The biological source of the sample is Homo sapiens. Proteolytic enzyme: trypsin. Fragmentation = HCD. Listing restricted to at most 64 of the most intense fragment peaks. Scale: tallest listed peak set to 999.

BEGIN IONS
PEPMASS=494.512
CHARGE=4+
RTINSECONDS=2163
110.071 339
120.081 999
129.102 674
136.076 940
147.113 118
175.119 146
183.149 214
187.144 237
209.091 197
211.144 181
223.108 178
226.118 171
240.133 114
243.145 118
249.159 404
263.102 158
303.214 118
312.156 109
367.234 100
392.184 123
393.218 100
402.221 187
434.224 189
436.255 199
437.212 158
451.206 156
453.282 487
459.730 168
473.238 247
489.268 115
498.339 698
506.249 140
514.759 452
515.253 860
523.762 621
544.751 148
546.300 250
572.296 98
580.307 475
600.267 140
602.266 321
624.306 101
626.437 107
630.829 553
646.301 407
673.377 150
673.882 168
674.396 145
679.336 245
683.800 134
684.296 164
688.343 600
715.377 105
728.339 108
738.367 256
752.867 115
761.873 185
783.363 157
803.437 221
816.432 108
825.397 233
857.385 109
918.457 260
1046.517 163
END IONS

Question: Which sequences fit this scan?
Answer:
1. NKPLFDTIQDEKNERK (prob. 99%)

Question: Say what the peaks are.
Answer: 120.081 [Imm-F], 515.253 [b13+++], 129.102 [y1-H2O], 523.762 [y8++], 688.343 [y11++], 630.829 [y10++], 453.282 [b4], 580.307 [y9++], 514.759 [y8-H2O++], 918.457 [y7], 546.300 [y4], 473.238 [internal-PLFD], 679.336 [y11-H2O++], 803.437 [y6], 183.149 [internal-PL-CO], 436.255 [b4-NH3], 402.221 [y6++], 761.873 [y12++], 211.144 [internal-PL], 226.118 [b2-NH3], 459.730 [y7++], 1046.517 [y8], 263.102 [internal-FD], 674.396 [y5], 303.214 [y2], 147.113 [y1], 243.145 [b2], 752.867 [y12-H2O++], 816.432 [b7], 715.377 [b6], 393.218 [y6-H2O++]

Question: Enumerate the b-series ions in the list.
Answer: b2, b4, b6, b7 and b13.

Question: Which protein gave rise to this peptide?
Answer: Organic anion transporter 7 (SLC22A9, Q8IVM8), residues 521 to 536.